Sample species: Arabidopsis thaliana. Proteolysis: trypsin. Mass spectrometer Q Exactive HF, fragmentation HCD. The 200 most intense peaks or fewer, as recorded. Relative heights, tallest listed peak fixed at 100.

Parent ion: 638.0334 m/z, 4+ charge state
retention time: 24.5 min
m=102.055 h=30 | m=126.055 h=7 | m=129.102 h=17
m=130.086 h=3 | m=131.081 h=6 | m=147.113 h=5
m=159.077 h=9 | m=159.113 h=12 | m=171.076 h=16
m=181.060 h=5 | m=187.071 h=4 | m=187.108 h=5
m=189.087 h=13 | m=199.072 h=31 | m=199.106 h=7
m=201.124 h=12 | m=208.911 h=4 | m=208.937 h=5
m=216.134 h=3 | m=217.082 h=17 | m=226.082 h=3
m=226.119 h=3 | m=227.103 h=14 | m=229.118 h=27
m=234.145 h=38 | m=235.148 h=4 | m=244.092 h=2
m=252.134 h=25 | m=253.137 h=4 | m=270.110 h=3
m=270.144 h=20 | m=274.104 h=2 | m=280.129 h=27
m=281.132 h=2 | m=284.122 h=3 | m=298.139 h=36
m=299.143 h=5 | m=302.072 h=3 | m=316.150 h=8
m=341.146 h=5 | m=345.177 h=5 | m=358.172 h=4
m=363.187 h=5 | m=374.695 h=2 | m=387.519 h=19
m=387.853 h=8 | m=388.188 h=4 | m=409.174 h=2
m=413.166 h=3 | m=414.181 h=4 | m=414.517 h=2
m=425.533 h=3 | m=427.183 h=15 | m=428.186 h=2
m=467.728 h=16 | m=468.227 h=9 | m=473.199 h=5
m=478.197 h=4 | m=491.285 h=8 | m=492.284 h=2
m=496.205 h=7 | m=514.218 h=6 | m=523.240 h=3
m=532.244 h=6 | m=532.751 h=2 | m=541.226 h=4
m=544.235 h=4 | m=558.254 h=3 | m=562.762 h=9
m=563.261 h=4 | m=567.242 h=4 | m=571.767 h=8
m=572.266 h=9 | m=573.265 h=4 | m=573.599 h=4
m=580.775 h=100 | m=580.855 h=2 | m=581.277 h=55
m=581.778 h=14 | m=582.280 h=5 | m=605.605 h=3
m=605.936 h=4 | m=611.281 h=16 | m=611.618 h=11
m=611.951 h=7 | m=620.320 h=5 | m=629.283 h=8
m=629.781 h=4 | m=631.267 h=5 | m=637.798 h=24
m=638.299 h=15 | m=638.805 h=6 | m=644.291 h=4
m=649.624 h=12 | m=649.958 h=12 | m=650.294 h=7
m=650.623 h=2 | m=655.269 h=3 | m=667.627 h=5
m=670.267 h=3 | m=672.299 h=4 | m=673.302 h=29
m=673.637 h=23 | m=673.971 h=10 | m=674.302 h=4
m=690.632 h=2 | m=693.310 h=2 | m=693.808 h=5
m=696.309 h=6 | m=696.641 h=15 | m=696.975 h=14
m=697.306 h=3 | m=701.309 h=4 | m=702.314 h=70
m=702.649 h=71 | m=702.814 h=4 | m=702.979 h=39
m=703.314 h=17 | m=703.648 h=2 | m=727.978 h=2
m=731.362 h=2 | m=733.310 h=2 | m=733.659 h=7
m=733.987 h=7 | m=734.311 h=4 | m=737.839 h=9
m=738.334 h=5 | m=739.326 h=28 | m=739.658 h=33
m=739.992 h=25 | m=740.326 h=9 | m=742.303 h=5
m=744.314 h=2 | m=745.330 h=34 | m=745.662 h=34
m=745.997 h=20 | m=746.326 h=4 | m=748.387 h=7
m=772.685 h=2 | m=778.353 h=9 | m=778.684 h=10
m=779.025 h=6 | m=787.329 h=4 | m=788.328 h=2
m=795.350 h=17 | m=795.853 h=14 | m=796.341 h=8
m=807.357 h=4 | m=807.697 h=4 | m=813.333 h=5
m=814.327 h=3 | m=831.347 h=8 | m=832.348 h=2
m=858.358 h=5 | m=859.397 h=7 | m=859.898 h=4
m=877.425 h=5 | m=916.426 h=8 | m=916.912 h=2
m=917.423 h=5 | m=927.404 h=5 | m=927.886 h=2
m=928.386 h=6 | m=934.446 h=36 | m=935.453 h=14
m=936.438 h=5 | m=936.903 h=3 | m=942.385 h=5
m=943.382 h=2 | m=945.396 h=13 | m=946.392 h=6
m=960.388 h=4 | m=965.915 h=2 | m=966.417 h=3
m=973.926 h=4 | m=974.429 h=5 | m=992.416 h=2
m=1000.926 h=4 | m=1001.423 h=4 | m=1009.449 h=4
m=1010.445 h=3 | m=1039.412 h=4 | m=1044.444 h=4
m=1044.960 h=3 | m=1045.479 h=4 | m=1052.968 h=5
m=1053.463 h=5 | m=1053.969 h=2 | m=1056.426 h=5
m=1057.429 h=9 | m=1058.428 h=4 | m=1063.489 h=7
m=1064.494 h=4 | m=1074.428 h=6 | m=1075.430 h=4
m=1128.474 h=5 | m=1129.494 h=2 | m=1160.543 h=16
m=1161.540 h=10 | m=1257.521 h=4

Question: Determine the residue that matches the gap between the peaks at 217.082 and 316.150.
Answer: Observed 99.068, residue mass 99.068, matched to valine (V).

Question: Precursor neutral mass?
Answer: Applying (m/z − 1.00728) × 4 yields 2548.104 Da.

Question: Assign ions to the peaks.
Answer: y1+ 147.11, y2+ 234.15, y3+ 363.19, y4+ 491.29, y5+ 620.32, y6+ 748.39, y6++ 374.70, y7+ 877.43, y8+ 934.45, y8++ 467.73, y9+ 1063.49, y9++ 532.24, y10+ 1160.54, y10++ 580.78, y10+++ 387.52, y11+++ 425.53, y12++ 702.31, y13++ 737.84, y14++ 795.35, y15++ 859.40, y16++ 916.43, y16+++ 611.28, y17++ 973.93, y17+++ 649.62, y18++ 1009.45, y18+++ 673.30, y19++ 1052.97, y20+++ 745.33, y21+++ 778.35, y22+++ 807.36, b2+ 217.08, b3+ 316.15, y1-H2O+ 129.10, y1-NH3+ 130.09, y2-H2O+ 216.13, y3-H2O+ 345.18, y6-NH3+ 731.36, y9-H2O+ 1045.48, y9-H2O++ 523.24, y10-H2O++ 571.77, y10-NH3++ 572.27, y11-NH3++ 629.28, y12-H2O++ 693.31, y12-NH3++ 693.81, y19-NH3++ 1044.44, b2-H2O+ 199.07, b3-H2O+ 298.14, b4-H2O+ 427.18, b5-H2O+ 514.22, b11-H2O+ 1128.47, b12-H2O+ 1257.52, a1+ 102.06, a2+ 189.09, SA-CO internal 131.08, SA internal 159.08, SV-CO internal 159.11, AD internal 187.07, SV internal 187.11, PE-CO internal 199.11, VE-CO internal 201.12, EN-H2O internal 226.08, PE internal 227.10, VE internal 229.12, EN internal 244.09, SAD internal 274.10, PEG internal 284.12, ENP internal 341.15, DNK internal 358.17, PEGE internal 413.17, DNKD internal 473.20, PEGEQ internal 541.23, PEGEQE internal 670.27, y2+ 13C 235.15, b3-H2O+ 13C 299.14, y10+++ 13C 387.85, y10+++ 13C2 388.19, b4-H2O+ 13C 428.19, y8++ 13C 468.23, y4+ 13C 492.28, y10++ 13C 581.28, y10++ 13C2 581.78, y10++ 13C3 582.28, y16+++ 13C 611.62, y16+++ 13C2 611.95, y11-NH3++ 13C 629.78, y17+++ 13C 649.96, y17+++ 13C2 650.29, y17+++ 13C3 650.62, y18+++ 13C 673.64, y18+++ 13C2 673.97, y18+++ 13C3 674.30, y12++ 13C 702.81, y13++ 13C 738.33, y20+++ 13C 745.66, y20+++ 13C2 746.00, y20+++ 13C3 746.33, y21+++ 13C 778.68, y21+++ 13C2 779.03, y14++ 13C 795.85, y22+++ 13C 807.70, y15++ 13C 859.90, y8+ 13C 935.45, y17++ 13C 974.43, y19++ 13C 1053.46, y19++ 13C2 1053.97, y9+ 13C 1064.49, y10+ 13C 1161.54

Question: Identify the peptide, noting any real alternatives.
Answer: ESVESADNKDAENPEGEQEKESK
Estimated confidence: 99%